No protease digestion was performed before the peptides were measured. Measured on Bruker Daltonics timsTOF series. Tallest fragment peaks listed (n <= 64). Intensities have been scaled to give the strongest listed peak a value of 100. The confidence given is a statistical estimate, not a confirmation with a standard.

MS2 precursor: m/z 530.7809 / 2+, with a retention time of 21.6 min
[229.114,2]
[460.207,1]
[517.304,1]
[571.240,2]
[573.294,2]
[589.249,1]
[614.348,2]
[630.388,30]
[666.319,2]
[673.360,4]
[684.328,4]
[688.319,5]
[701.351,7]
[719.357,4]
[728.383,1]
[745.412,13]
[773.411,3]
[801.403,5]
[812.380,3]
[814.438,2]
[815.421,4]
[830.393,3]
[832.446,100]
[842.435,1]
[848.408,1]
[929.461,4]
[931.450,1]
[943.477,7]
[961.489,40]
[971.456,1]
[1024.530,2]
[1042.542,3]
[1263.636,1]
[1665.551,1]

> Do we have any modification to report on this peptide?
The answer is no.

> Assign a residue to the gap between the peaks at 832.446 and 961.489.
The gap equals 129.043 and corresponds to glutamate (E), which has a residue mass of 129.043.

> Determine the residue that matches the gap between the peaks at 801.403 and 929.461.
Observed 128.058, residue mass 128.059, matched to glutamine (Q).

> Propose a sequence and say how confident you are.
VESDTRIQL
Confidence: very strong

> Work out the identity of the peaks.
[(229.11, "b(2)"), (460.21, "SDTR internal"), (630.39, "y(5)"), (688.32, "b(6)"), (728.38, "y(6)-NH3"), (745.41, "y(6)"), (773.41, "a(7)"), (801.40, "b(7)"), (814.44, "y(7)-H2O"), (815.42, "y(7)-NH3"), (832.45, "y(7)"), (929.46, "b(8)"), (943.48, "y(8)-H2O"), (961.49, "y(8)")]

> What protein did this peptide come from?
Receptor-type tyrosine-protein phosphatase F (PTPRF, P10586), residues 522 to 530.

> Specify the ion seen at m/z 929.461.
m/z 929.461 corresponds to b(8), i.e. the first 8 residues (VESDTRIQ), charge 1+.